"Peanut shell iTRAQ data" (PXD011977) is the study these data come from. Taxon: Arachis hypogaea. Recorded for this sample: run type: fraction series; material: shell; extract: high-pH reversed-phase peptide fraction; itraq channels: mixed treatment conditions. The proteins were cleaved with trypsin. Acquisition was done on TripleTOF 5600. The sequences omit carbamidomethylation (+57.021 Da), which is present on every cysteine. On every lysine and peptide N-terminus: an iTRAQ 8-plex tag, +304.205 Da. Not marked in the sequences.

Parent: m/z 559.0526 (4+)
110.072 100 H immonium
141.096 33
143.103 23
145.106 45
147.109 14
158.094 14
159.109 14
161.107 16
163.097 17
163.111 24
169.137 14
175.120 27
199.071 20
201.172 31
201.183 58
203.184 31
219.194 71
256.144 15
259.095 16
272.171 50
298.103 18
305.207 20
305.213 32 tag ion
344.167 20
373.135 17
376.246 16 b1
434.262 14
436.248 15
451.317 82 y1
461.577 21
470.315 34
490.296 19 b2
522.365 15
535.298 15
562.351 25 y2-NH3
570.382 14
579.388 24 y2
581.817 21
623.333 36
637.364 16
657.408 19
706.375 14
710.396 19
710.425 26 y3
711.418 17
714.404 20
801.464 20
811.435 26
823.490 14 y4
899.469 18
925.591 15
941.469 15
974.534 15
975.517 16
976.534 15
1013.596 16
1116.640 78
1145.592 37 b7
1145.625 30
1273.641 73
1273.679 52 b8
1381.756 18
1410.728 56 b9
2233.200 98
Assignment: ANLRPCEQHLMQK (confidence 99%)
Precursor error: -12.0 ppm | Intensity explained: 26% | Backbone bonds with an ion: 8 of 12 | Order not fixed by the main ion series: L3-E7